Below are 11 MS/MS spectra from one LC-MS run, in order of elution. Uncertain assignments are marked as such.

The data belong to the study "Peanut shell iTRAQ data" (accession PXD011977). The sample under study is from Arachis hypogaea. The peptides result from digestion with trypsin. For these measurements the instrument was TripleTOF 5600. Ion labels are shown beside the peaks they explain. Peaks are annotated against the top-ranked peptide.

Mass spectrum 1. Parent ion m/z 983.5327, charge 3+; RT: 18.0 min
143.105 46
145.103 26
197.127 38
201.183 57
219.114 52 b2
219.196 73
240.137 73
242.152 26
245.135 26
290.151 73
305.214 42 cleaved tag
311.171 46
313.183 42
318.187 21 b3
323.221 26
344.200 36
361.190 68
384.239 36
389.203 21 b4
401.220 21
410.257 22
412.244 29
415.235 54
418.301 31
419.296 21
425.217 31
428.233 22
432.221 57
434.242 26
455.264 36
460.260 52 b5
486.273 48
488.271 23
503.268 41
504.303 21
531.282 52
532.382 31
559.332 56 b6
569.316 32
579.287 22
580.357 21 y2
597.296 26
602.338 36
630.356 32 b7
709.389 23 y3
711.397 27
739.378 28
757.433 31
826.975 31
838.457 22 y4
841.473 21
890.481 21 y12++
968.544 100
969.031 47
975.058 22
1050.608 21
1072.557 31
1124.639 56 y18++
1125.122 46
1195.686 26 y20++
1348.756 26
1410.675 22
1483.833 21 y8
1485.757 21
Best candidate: FAVAAVAAPAAATGGAPAAAAK[iTRAQ8plex]EEEK[iTRAQ8plex] [90%]
Precursor mass error: -15.8 ppm
Explained intensity: 20%
Neutral mass: 2947.576 Da

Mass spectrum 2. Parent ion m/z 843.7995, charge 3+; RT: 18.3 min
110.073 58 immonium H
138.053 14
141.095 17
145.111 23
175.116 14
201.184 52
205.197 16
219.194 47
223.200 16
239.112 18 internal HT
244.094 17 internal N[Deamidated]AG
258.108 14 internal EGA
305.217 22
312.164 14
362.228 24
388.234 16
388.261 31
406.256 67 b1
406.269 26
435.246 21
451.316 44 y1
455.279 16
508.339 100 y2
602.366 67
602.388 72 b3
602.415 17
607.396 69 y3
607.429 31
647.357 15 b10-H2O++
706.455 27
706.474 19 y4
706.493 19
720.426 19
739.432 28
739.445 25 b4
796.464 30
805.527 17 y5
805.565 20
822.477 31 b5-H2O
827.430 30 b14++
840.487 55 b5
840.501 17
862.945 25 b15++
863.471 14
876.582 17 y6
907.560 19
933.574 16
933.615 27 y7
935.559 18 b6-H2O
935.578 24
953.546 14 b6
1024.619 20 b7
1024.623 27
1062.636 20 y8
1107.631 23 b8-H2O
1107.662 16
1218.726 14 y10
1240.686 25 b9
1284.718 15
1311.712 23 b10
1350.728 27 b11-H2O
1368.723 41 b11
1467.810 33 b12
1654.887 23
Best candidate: [iTRAQ8plex]-TPVHTIATN[Deamidated]AGVEGAVVVGK[iTRAQ8plex] [98%]
Precursor mass error: -26.0 ppm
Explained intensity: 55%
Neutral mass: 2528.377 Da

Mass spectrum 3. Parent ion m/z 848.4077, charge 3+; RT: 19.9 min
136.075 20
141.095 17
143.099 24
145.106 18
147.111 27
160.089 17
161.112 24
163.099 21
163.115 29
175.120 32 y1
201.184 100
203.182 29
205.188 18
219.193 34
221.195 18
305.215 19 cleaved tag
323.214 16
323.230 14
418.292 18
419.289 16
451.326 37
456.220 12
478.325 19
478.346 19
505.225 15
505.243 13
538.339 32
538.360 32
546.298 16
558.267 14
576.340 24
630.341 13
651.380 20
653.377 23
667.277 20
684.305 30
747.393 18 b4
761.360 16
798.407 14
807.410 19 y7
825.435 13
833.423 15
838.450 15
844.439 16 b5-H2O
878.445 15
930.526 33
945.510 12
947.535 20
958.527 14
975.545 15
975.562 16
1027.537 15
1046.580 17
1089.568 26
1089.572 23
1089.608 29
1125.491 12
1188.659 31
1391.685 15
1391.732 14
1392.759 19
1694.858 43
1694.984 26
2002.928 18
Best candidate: [iTRAQ8plex]-QEANDSRTFGPVQM[Oxidation]TDIVGR via the M+2 peak [45%]; else [iTRAQ8plex]-LDLSVMEHYERHC[Carbamidomethyl]PPAER [15%]; else [iTRAQ8plex]-QEANDSRTFGPVQ[Deamidated]M[Oxidation]TDIVGR via the M+1 peak [10%]; else other [30%]
Neutral mass: 2542.201 Da (M+2 peak)

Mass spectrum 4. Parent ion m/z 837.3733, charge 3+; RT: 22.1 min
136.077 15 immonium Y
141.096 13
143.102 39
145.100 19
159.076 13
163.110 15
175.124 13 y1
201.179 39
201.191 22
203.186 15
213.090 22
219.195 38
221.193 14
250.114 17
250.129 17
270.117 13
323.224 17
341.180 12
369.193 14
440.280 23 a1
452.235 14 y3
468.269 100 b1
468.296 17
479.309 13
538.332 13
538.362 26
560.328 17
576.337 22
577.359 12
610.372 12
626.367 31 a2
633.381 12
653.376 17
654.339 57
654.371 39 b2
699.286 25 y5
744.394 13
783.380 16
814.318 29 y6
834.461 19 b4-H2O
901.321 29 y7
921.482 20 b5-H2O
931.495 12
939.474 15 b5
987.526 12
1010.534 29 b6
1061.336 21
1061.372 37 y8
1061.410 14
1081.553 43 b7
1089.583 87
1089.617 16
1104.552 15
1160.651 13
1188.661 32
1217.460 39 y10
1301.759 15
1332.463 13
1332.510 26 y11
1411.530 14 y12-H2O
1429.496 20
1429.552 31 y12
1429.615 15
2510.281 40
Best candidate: [iTRAQ8plex]-YWPTSAAPN[Deamidated]GVC[Carbamidomethyl]SDSC[Carbamidomethyl]NYR [80%]; else [iTRAQ8plex]-YWPTSAAPNGVC[Carbamidomethyl]SDSC[Carbamidomethyl]NYR via the M+1 peak [5%]
Deamidation and a 13C precursor both add about 1 Da.
Neutral mass: 2509.098 Da

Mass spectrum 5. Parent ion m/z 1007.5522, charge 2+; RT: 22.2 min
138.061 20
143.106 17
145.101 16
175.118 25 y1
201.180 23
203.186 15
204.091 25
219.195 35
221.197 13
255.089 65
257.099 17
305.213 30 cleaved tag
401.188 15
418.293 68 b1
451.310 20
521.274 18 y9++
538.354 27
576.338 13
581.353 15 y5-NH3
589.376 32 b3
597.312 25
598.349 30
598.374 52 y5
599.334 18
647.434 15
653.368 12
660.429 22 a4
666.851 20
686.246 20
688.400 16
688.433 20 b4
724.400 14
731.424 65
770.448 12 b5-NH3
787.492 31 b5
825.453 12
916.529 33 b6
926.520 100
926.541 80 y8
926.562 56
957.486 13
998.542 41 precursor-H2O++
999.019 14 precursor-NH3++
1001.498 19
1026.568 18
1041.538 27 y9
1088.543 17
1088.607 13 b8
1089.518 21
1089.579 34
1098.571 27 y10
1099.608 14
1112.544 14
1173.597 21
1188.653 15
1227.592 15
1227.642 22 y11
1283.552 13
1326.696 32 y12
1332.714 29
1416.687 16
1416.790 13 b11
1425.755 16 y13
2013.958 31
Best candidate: [iTRAQ8plex]-LGNVVEGN[Deamidated]TQVPVVQR [98%]
Precursor mass error: -13.1 ppm
Explained intensity: 39%
Neutral mass: 2013.090 Da

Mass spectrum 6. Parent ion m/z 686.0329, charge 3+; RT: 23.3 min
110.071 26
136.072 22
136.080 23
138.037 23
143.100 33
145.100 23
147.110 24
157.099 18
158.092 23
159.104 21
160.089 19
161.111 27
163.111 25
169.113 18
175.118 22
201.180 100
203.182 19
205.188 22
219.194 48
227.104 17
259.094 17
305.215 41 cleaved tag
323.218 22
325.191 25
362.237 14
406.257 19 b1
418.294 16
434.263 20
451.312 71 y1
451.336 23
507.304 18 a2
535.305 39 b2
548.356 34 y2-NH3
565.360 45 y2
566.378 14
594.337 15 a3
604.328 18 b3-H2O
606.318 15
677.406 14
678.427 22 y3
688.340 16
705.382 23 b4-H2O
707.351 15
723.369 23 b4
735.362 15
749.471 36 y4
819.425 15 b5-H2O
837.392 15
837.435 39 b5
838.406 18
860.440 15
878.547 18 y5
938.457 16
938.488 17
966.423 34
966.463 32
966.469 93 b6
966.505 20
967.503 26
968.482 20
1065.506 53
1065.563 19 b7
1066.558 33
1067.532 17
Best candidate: [iTRAQ8plex]-TESTNEVLQ[Deamidated]AINK[iTRAQ8plex] [55%]; else [iTRAQ8plex]-TESTNEVLQAINK[iTRAQ8plex] via the M+1 peak [40%]
Deamidation and a 13C precursor both add about 1 Da.
Neutral mass: 2055.077 Da

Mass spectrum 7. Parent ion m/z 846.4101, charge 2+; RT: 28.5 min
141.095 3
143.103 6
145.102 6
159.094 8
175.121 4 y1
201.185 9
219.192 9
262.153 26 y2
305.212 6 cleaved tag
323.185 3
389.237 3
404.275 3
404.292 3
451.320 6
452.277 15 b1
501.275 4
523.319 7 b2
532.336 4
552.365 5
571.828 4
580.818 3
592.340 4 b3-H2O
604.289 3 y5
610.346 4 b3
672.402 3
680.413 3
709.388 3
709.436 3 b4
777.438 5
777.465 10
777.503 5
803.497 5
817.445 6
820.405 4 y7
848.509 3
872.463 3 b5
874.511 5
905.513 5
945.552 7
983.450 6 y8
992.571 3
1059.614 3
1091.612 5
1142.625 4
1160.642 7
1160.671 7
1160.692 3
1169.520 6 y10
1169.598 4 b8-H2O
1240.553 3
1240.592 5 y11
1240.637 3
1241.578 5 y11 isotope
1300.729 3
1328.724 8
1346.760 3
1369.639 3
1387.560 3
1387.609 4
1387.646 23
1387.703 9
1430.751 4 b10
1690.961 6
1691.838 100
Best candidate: [iTRAQ8plex]-FASVYSEVQN[Deamidated]SR [85%]; else [iTRAQ8plex]-FASVYSEVQ[Deamidated]NSR [10%]
The doubt is over which residue is modified.
Precursor mass error: -24.4 ppm
Explained intensity: 24%
Neutral mass: 1690.806 Da

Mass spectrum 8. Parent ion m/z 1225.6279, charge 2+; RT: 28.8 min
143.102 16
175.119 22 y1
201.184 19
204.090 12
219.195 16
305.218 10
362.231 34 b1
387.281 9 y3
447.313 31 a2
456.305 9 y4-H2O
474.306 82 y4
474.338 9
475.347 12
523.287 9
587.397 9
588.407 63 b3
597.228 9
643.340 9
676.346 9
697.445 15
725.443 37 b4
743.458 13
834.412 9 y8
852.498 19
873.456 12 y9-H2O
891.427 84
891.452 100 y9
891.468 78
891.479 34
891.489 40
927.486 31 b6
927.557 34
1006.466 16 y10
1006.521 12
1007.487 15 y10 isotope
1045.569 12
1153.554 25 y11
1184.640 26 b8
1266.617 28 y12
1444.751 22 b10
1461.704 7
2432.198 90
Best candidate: [iTRAQ8plex]-GLLHSDQELFN[Deamidated]GGSTDSLVR [90%]
Precursor mass error: +0.8 ppm
Explained intensity: 50%
Neutral mass: 2449.241 Da

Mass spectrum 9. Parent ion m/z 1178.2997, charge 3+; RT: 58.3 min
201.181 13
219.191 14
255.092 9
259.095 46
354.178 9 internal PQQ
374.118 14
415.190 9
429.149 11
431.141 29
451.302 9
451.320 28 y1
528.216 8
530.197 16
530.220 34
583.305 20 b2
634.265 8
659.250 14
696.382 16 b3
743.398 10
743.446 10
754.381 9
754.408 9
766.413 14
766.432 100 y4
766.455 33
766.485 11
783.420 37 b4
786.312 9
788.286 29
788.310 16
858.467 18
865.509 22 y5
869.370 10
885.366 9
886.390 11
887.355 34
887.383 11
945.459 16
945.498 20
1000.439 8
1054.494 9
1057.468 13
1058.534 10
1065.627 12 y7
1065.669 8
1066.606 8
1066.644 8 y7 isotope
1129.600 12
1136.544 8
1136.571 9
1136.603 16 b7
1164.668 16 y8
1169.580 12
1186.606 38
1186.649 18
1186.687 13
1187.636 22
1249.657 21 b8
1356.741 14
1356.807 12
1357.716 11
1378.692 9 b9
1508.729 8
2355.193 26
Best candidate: [iTRAQ8plex]-YDISPQQIEELIN[Deamidated]GYANLVSLVPSMK[iTRAQ8plex] via the M+2 peak [45%]; else [iTRAQ8plex]-YDISPQQIEELINGYANLVSLVPSMK[iTRAQ8plex] via the M+3 peak [35%]; else [iTRAQ8plex]-YDISPQQIEELINGYAN[Deamidated]LVSLVPSMK[iTRAQ8plex] via the M+2 peak [5%]
Deamidation and a 13C precursor both add about 1 Da.
Neutral mass: 3531.877 Da (M+2 peak)

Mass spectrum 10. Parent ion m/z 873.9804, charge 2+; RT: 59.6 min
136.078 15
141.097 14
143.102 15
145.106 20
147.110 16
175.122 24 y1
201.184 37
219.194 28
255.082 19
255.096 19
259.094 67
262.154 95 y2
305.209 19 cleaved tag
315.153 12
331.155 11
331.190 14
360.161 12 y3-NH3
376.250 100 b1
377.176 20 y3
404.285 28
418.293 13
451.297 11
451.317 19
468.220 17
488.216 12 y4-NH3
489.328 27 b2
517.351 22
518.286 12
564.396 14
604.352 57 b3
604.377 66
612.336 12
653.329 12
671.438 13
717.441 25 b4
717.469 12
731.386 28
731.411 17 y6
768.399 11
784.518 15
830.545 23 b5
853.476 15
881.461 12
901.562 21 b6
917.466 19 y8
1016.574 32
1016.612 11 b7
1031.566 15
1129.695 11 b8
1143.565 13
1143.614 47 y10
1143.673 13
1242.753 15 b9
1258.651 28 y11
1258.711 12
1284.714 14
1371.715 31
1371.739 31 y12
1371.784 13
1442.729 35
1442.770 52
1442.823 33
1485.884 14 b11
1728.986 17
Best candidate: [iTRAQ8plex]-ALDILADILQN[Deamidated]SR [99%]
Precursor mass error: -21.0 ppm
Explained intensity: 41%
Neutral mass: 1745.946 Da

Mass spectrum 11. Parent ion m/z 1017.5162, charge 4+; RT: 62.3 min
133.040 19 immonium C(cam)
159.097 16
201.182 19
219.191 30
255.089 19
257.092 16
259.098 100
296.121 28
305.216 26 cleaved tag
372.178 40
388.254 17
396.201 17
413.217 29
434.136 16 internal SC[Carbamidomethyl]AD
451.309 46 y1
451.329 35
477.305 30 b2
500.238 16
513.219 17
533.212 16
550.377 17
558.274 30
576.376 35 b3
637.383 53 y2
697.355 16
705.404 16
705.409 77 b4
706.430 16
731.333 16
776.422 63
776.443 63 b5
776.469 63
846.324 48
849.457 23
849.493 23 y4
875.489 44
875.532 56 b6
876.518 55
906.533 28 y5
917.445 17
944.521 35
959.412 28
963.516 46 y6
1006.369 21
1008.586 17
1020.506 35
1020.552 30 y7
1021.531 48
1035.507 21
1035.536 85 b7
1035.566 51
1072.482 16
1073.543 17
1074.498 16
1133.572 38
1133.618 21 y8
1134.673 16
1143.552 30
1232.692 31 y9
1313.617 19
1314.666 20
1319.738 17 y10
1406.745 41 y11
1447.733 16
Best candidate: [iTRAQ8plex]-TAVEAVC[Carbamidomethyl]PNTVSC[Carbamidomethyl]ADILALGAEISSVLGGGPDWK[iTRAQ8plex] via the M+1 peak [55%]; else [iTRAQ8plex]-TAVEAVC[Carbamidomethyl]PN[Deamidated]TVSC[Carbamidomethyl]ADILALAAEIASVLGGGPDWK[iTRAQ8plex] via the M+2 peak [20%]; else [iTRAQ8plex]-TAVEAVC[Carbamidomethyl]PNTVSC[Carbamidomethyl]ADILALAAEIASVLGGGPDWK[iTRAQ8plex] via the M+3 peak [15%]
Neutral mass: 4066.036 Da (M+1 peak)